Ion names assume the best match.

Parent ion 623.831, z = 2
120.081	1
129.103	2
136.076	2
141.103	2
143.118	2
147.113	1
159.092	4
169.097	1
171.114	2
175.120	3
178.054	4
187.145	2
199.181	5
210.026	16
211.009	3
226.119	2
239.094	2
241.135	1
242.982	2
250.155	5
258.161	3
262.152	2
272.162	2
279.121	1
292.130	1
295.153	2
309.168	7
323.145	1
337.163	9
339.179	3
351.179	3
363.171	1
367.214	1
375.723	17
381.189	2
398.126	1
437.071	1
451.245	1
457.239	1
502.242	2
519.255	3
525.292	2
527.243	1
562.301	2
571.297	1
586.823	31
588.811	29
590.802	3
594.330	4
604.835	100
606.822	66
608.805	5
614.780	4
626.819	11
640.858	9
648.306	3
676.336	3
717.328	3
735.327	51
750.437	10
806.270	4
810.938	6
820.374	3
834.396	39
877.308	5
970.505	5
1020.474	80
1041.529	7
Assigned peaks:
175.12  y1 +R
262.15  y2 +S
519.26  y4 +QE
648.31  y5 +E
735.33  y6 +S
834.40  y7 +V
1020.47  y8 +W
717.33  y6-H2O
199.18  a2
159.09  imm. W
Plausible peptides:
1) LIWVSEQESR (probable)
PTMs: none; Formula: C55H87N15O18; Monoisotopic mass: 1245.6354 Da; Intensity explained: 31%; Cleavages seen: 7 of 9; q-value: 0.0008; Protein match: Pherophorin domain-containing protein (CHLRE_02g077550v5, A8IA98); Residues: 724-733; Species: Chlamydomonas reinhardtii; Order not shown by the fragments: Q7-E8

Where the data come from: The sample was obtained from Chlamydomonas reinhardtii. Experimental condition: material: isolated lipid droplets; treatment: nitrogen starvation; genotype: abhd1-1 knockout. The proteins were cleaved with trypsin. These spectra were measured on Q Exactive HF.